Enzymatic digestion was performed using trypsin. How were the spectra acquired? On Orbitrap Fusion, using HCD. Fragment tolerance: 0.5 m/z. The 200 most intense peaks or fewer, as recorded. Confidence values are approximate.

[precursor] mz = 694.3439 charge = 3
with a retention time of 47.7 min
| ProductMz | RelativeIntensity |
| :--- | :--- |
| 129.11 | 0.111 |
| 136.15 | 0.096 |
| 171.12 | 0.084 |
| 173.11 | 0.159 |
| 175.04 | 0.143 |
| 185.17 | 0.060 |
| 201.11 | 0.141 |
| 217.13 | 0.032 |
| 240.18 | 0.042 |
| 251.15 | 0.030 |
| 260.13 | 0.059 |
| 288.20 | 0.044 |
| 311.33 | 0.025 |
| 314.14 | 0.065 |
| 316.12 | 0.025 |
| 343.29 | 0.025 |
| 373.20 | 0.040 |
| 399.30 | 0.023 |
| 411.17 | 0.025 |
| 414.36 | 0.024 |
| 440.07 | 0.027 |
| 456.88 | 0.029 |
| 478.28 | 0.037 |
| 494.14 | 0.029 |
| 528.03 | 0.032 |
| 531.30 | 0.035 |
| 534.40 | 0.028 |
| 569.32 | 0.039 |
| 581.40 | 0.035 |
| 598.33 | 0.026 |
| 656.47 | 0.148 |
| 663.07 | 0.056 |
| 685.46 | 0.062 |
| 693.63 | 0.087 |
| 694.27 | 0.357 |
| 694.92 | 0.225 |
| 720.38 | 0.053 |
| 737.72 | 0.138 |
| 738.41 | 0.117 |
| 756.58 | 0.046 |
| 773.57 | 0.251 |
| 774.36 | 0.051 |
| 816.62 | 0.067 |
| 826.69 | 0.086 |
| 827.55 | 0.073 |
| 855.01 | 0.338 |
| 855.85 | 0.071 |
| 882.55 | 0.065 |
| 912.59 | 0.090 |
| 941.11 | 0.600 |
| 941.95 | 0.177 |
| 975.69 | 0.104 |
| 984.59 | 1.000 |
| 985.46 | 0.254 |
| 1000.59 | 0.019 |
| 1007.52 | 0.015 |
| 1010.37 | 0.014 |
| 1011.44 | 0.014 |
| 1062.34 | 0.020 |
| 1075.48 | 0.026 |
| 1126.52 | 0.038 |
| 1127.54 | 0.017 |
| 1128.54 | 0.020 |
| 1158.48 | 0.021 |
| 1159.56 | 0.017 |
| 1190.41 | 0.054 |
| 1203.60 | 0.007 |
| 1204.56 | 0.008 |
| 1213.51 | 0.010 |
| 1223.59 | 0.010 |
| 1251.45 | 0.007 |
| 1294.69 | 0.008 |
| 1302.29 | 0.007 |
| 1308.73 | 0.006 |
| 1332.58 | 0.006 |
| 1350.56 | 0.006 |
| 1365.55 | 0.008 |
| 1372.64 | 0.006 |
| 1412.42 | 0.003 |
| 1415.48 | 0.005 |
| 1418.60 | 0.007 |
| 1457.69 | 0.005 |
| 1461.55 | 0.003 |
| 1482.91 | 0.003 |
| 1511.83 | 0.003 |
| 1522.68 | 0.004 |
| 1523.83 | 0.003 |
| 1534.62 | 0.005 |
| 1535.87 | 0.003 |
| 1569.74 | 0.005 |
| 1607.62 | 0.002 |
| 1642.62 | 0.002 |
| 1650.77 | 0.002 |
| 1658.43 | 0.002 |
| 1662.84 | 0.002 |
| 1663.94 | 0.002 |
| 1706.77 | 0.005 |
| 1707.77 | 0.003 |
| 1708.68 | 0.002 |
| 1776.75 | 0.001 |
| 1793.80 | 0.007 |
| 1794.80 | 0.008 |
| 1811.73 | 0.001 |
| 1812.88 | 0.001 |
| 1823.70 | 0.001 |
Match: ISGDYAYGWLRTETGVHR - 0.99
Mods: none; Formula: C93H137N27O28; Monoisotopic mass: 2080.0126 Da; Precursor mass error: -1.3 ppm; Explained intensity: 54%; Observed mass: 2080.010 Da
Fragment assignments: {"175.04": "y1", "411.17": "y3", "569.32": "y5", "478.28": "y8++", "656.47": "y11++", "737.72": "y12++", "773.57": "y13++", "855.01": "y14++", "912.59": "y15++", "941.11": "y16++", "984.59": "y17++", "201.11": "b2", "373.20": "b4", "1126.52": "b10", "975.69": "y17-H2O++", "240.18": "b3-H2O", "826.69": "b15-H2O++", "173.11": "a2", "136.15": "immonium Y", "1127.54": "b10 isotope"}